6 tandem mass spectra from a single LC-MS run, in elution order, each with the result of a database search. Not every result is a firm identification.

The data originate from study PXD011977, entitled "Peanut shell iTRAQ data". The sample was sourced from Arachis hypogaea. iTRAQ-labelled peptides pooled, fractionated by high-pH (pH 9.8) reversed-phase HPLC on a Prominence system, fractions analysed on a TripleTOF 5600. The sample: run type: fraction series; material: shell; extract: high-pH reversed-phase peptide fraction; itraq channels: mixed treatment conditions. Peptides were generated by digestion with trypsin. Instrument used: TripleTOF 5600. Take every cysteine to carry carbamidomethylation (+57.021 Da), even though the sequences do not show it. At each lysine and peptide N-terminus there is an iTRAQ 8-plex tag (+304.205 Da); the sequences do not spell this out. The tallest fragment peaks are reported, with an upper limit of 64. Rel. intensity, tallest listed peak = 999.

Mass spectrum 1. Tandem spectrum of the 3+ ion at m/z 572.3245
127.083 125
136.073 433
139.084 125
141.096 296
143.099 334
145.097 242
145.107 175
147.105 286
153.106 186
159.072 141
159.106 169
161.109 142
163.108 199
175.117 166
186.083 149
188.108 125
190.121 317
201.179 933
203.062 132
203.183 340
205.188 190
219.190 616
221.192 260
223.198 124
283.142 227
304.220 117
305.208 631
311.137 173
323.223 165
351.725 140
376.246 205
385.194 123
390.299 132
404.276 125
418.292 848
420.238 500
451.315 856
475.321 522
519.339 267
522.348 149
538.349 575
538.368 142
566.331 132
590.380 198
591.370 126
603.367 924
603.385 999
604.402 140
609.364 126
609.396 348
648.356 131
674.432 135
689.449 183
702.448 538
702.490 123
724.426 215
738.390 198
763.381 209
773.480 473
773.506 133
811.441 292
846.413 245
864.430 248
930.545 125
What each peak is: {"451.315": "y(1) +K", "538.349": "y(2) +S", "609.396": "y(3) +A", "724.426": "y(4) +N[+0.9840]", "811.441": "y(5) +S", "418.292": "b(1) +L", "475.321": "b(2) +G", "603.385": "b(3) +Q", "702.448": "b(4) +V", "773.480": "b(5) +A", "591.370": "y(3)-18", "390.299": "a(1)", "566.331": "prec-18^3+"}
Top hit: LGQVAMSN[+0.9840]ASK [good]; alternatively LGQVAMSNASK selected as M+1 [speculative]

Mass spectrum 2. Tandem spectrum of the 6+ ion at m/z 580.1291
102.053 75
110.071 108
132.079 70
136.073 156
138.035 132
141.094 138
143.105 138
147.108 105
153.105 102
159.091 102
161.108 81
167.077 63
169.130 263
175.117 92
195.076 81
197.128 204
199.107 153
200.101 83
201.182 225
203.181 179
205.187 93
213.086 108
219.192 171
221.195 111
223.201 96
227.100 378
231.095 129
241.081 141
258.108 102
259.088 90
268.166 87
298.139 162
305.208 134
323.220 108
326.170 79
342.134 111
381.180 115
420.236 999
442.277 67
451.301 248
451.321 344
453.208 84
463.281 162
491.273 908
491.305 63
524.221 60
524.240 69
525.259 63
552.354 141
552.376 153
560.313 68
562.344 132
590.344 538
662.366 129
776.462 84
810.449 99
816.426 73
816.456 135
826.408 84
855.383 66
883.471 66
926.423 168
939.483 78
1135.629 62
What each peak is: {"451.321": "y(1) +K", "552.376": "y(2) +T", "810.449": "y(4) +EE", "939.483": "y(5) +E", "1135.629": "y(7) +PV", "420.236": "b(1) +D", "491.273": "b(2) +A", "590.344": "b(3) +V", "816.426": "b(5) +PE", "463.281": "a(2)", "562.344": "a(3)", "268.166": "int(AVP)", "298.139": "int(PEA)", "326.170": "int(VPE)"}
Top hit: DAVPEPEATTEAPVAQETEAPVEEETK [good]

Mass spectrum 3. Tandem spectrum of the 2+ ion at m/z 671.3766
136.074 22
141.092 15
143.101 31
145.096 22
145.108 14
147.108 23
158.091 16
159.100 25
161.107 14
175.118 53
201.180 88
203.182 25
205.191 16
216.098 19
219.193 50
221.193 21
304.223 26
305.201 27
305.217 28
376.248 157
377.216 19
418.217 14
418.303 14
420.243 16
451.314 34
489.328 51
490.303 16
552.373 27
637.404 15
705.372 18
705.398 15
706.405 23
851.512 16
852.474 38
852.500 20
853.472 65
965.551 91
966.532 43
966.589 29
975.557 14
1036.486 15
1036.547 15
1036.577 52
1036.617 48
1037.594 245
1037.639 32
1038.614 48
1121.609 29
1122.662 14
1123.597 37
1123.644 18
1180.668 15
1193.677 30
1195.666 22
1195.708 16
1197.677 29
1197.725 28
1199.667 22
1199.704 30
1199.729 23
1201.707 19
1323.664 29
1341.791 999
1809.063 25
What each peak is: {"175.118": "y(1) +R", "377.216": "y(3) +TT", "490.303": "y(4) +I", "966.532": "y(8)", "376.248": "b(1) +A", "489.328": "b(2) +L", "852.474": "b(5) +FSQ[+0.9840]", "965.551": "b(6) +I", "158.091": "y(1)-17", "418.217": "y(7)-18^2+"}
Top hit: ALFSQ[+0.9840]ITTR [tentative]

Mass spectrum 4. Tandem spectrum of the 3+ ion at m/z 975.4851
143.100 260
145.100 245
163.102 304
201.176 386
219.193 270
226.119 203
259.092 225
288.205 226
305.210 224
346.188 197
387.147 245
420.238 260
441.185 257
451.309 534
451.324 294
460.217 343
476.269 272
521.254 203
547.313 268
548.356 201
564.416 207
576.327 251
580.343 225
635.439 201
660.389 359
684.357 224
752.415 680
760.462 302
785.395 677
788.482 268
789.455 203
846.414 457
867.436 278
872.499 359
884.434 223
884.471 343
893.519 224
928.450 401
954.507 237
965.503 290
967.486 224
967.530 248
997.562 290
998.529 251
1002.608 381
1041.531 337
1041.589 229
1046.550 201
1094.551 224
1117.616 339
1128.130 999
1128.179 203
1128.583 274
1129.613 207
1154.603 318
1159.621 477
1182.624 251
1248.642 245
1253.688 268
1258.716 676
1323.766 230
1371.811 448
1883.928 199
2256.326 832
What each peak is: {"451.324": "y(1) +K", "635.439": "y(3) +AL", "893.519": "y(5) +EE", "476.269": "b(2) +GN", "547.313": "b(3) +A", "660.389": "b(4) +I", "1002.608": "b(7) +QTI", "1117.616": "b(8) +D", "1248.642": "b(9) +M", "305.210": "tag ion"}
Top hit: GNAIQTIDMNQDNYFEEALK selected as M+2 [speculative]; alternatively GNAIQTIDMNQDN[+0.9840]YFEEALK selected as M+1 [speculative]; alternatively GNAIQTIDMN[+0.9840]QDNYFEEALK selected as M+1 [speculative]

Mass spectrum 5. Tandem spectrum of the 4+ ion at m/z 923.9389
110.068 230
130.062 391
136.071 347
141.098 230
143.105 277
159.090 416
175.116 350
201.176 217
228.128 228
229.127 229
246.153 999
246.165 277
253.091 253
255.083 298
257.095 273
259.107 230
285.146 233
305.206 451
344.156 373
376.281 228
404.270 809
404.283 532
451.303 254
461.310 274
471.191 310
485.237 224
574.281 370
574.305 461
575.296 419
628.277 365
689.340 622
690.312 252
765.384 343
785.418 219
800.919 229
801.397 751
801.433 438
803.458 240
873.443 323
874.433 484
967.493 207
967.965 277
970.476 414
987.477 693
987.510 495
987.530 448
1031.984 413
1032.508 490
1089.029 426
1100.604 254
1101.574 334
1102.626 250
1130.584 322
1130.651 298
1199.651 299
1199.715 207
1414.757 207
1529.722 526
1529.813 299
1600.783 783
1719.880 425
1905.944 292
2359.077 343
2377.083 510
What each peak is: {"175.116": "y(1) +R", "246.153": "y(2) +A", "574.305": "y(5) +NVN[+0.9840]", "873.443": "y(8) +ALD", "987.477": "y(9) +N", "1199.651": "y(11) +VI", "404.283": "b(1) +V", "461.310": "b(2) +G", "1130.584": "b(8)", "765.384": "b(11)^2+ +FHD", "1600.783": "b(12) +A", "874.433": "b(13)^2+ +F", "1031.984": "b(15)^2+ +WE", "1089.029": "b(16)^2+ +N", "229.127": "y(2)-17", "344.156": "y(3)-17", "970.476": "y(9)-17", "485.237": "y(9)-18^2+", "2377.083": "b(18)-18", "376.281": "a(1)", "159.090": "Imm-W"}
Top hit: VGPETENVFHDAFWENMSVVINALDNVN[+0.9840]AR [fair]; alternatively VGPETENVFHDAFWENMSVVINALDN[+0.9840]VNAR [speculative]

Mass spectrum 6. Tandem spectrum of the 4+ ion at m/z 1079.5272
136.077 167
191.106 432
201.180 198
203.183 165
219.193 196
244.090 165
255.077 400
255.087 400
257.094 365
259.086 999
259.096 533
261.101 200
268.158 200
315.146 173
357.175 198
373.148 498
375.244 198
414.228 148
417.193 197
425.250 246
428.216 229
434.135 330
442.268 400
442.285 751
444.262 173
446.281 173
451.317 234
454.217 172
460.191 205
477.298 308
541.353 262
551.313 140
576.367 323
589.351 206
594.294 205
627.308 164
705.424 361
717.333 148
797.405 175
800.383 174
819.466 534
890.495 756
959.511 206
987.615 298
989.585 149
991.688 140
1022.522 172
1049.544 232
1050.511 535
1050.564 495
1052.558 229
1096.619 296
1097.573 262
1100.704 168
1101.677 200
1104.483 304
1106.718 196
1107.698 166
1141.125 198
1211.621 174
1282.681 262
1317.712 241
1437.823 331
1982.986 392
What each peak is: {"442.285": "y(4)", "541.353": "y(5) +V", "1211.621": "y(11)", "1282.681": "y(12) +A", "477.298": "b(2) +TA", "576.367": "b(3) +V", "705.424": "b(4) +E", "819.466": "b(5) +N", "890.495": "b(6) +A", "1050.511": "b(7) +C", "425.250": "y(4)-17", "1022.522": "y(9)-17", "797.405": "y(15)-18^2+", "434.135": "int(SCAD)", "460.191": "int(CADI)"}
Top hit: TAVENACPAVVSCADIVALAAEVSSELAN[+0.9840]GPSWQVPLGR selected as M+1 [speculative]; alternatively TAVENACPAVVSCADIVALAAEVSSELANGPSWQ[+0.9840]VPLGR selected as M+1 [speculative]